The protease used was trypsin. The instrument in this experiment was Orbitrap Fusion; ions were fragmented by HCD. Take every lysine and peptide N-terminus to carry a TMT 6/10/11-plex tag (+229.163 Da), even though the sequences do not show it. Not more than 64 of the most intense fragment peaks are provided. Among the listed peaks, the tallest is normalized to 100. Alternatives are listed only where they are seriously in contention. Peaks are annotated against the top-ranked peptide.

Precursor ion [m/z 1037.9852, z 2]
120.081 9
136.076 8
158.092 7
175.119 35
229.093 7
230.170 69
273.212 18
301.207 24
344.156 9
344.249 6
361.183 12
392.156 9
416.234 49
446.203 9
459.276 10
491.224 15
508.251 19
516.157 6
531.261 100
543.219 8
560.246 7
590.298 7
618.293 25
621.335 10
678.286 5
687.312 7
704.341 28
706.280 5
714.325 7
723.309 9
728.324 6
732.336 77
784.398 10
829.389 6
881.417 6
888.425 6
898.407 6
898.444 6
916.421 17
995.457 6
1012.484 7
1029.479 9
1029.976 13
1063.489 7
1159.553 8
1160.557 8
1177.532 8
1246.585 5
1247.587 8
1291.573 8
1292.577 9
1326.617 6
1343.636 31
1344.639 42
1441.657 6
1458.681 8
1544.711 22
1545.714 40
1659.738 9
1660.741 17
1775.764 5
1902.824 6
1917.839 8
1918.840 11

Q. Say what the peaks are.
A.
  531.261 b3
  732.336 b5
  230.170 intact tag
  416.234 b2
  1344.639 y11 M+1
  1545.714 y13 M+1
  175.119 y1
  1343.636 y11
  704.341 a5
  618.293 b4
  301.207 b1
  1544.711 y13
  508.251 y4
  273.212 a1
  916.421 b7
  1660.741 y14 M+1
  491.224 y4-NH3
  1029.976 parent-NH3^2 M+1
  361.183 y3
  621.335 y5
  784.398 y6
  392.156 int(NNY)
  1292.577 b10 M+1
  446.203 int(NPSF)
  120.081 Imm-F
  1659.738 y14
  1029.479 parent-NH3^2
  723.309 int(PSFNNY)
  344.156 y3-NH3
  136.076 Imm-Y
  1177.532 b9
  1160.557 y9 M+1
  1291.573 b10
  1159.553 y9
  1247.587 y10 M+1
  1012.484 y8
  560.246 int(PSFNN)
  158.092 y1-NH3
  1063.489 b8
  229.093 int(NN)
  590.298 a4
  714.325 b5-H2O
  1326.617 y11-NH3
  829.389 b6
  881.417 y7-NH3
  888.425 a7
  898.407 b7-H2O
  995.457 y8-NH3
  898.444 y7
  1246.585 y10

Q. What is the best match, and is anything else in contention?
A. ADDSNPSFNNYIFGER (firm)

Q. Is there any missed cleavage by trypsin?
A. No site was missed.